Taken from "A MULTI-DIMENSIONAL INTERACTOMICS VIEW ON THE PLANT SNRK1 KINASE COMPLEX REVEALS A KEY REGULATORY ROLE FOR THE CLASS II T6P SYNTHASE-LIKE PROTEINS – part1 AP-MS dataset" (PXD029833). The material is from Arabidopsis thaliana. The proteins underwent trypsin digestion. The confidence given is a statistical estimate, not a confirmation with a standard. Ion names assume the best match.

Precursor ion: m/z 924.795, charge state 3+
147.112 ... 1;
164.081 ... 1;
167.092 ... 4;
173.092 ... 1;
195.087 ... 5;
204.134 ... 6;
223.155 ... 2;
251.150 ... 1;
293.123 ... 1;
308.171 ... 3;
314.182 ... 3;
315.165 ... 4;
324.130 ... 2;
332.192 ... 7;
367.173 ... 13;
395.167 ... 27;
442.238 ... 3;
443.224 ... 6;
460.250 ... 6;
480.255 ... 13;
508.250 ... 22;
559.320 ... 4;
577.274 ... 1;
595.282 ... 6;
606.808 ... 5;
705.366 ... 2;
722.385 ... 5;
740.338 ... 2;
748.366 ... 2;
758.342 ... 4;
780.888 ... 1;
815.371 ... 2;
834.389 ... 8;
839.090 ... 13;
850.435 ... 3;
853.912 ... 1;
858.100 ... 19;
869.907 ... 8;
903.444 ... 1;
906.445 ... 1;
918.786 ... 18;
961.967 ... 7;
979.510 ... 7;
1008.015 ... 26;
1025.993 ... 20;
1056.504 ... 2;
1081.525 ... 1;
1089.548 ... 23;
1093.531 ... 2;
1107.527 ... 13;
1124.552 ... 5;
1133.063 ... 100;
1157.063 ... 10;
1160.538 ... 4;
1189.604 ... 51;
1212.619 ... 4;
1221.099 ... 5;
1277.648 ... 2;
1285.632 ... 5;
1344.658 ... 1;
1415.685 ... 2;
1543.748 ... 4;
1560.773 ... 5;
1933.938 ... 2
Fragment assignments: 147.112 [y1 +K], 204.134 [y2 +G], 332.192 [y3 +Q], 460.250 [y4 +Q], 559.320 [y5 +V], 722.385 [y6 +Y], 850.435 [y7 +Q], 1277.648 [y12], 1560.773 [y15 +PGE], 780.888 [y15++], 979.510 [y19++], 1008.015 [y20++ +G], 1089.548 [y21++ +Y], 1133.063 [y22++ +S], 1189.604 [y23++ +I], 839.090 [y24+++ +H], 858.100 [y25+++ +G], 395.167 [b4], 508.250 [b5 +I], 595.282 [b6 +S], 758.342 [b7 +Y], 815.371 [b8 +G], 1056.504 [b11 +GAL], 1212.619 [b12 +R], 606.808 [b12++], 748.366 [b15++ +PGE], 834.389 [b17++ +GD], 869.907 [b18++ +A], 961.967 [b20++ +IA], 1025.993 [b21++ +Q], 1107.527 [b22++ +Y], 1157.063 [b23++ +V], 1221.099 [b24++ +Q], 314.182 [y3-H2O], 315.165 [y3-NH3], 442.238 [y4-H2O], 443.224 [y4-NH3], 1543.748 [y15-NH3], 1124.552 [y22-NH3++], 577.274 [b6-H2O], 740.338 [b7-H2O], 173.092 [a2], 367.173 [a4], 480.255 [a5], 918.786 [precursor-H2O+++], 167.092 [int. GH-CO], 195.087 [int. GH], 223.155 [int. HI-CO], 251.150 [int. HI], 308.171 [int. GHI], 324.130 [int. EGH]
Possible sequences:
* AEGHISYGGALRPGEGDAIAQYVQQGK - 99%
Modifications: none; Molecular formula: C120H186N36O40; Intensity explained: 95%; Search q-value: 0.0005; Observed mass: 2771.363 Da